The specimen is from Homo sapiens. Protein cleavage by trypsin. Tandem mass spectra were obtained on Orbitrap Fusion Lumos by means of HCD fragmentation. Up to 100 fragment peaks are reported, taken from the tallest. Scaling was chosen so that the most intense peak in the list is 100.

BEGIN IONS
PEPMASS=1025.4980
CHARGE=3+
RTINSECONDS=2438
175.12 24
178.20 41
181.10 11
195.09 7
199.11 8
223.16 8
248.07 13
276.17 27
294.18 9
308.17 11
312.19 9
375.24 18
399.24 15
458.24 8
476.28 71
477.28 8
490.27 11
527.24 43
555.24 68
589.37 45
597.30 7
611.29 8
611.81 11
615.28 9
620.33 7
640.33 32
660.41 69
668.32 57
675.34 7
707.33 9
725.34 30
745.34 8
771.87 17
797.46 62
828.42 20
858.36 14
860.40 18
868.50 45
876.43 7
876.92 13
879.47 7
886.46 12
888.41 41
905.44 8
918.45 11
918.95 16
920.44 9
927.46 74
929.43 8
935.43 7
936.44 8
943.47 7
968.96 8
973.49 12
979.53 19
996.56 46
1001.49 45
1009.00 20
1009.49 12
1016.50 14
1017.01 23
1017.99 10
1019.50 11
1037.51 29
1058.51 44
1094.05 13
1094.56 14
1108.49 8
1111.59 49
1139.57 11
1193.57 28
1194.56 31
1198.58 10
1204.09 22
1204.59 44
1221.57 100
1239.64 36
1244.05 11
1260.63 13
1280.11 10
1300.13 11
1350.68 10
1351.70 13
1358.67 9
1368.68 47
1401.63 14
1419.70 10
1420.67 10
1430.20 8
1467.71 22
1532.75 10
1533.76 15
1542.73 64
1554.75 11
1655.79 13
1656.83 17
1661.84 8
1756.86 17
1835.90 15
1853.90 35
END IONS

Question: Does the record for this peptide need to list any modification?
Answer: Yes. Mods: carbamidomethylation on C2 and propionamide on C15.

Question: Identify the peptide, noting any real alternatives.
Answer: SC(+57.02)LGHLGYLGYPTLC(+71.04)EQDQAHAITVTR
Probability: 0.90
Next best: nothing close

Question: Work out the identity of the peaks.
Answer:
175.12 y1
181.10 internal PT-H2O
195.09 internal GH
199.11 internal PT
248.07 b2
276.17 y2
294.18 internal PTL-H2O
308.17 internal LGH
312.19 internal PTL
375.24 y3
399.24 y7++
476.28 y4
490.27 y9-NH3++
527.24 a5
555.24 b5
589.37 y5
611.29 b11++
611.81 y11-NH3++
615.28 internal PTLC(+71.04)E
620.33 y11++
640.33 a6
660.41 y6
668.32 b6
707.33 b7-H2O
725.34 b7
771.87 y13++
797.46 y7
828.42 y14++
860.40 a8
868.50 y8
888.41 b8
918.45 y16-H2O++
918.95 y16-NH3++
927.46 y16++
973.49 a9
979.53 y9-NH3
996.56 y9
1001.49 b9
1009.00 y17++
1019.50 p-H2O+++
1037.51 y18++
1058.51 b10
1094.05 y19++
1094.56 y10-NH3
1111.59 y10
1193.57 a11
1204.09 y21++
1204.59 y21++ 13C
1221.57 b11
1239.64 y11
1260.63 y22++
1350.68 y12-H2O
1368.68 y12
1532.75 b14
1542.73 y13
1756.86 y15
1835.90 y16-H2O
1853.90 y16

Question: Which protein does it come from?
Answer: Mitochondrial Rho GTPase 2 (RHOT2, Q8IXI1), residues 375 to 401.

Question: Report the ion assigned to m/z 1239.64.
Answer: The peak at m/z 1239.64 comes from y11, that is, the last 11 residues (QDQAHAITVTR), charge 1+.